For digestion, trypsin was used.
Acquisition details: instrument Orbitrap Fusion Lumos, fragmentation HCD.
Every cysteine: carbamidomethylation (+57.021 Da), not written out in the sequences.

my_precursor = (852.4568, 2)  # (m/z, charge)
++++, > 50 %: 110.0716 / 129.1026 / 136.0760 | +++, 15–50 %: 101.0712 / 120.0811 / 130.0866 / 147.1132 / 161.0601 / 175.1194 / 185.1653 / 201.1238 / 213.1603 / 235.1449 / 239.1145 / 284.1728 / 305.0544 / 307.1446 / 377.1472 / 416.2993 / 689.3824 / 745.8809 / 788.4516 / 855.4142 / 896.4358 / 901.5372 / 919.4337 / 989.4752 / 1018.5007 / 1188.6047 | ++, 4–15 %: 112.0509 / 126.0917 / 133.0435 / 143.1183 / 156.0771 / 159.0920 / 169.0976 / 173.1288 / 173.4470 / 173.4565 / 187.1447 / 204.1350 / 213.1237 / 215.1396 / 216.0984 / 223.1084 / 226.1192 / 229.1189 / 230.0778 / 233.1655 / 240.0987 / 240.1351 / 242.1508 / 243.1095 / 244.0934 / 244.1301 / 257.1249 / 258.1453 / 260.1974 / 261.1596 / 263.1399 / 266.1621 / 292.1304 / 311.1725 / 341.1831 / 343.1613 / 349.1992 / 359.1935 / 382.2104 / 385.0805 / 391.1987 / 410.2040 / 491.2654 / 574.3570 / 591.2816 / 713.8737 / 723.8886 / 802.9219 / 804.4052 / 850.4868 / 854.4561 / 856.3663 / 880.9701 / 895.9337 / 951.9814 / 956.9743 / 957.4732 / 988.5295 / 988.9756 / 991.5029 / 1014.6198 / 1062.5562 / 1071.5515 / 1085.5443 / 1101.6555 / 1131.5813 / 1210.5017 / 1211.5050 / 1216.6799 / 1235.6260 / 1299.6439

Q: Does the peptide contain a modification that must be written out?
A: No modifications to list.

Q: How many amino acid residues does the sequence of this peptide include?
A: Its length is 16 residues.

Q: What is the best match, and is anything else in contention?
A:
#1 VSATEDSIIVDGKEIK, probability 99%

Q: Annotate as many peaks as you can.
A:
129.1026: y1-18
130.0866: y1-17
147.1132: y1
169.0976: b2-18
240.1351: b3-18
258.1453: b3
260.1974: y2
341.1831: b4-18
359.1935: b4
574.3570: y5
689.3824: y6
723.8886: y13^2+
788.4516: y7
802.9219: y15^2+
901.5372: y8
1014.6198: y9
1101.6555: y10
1216.6799: y11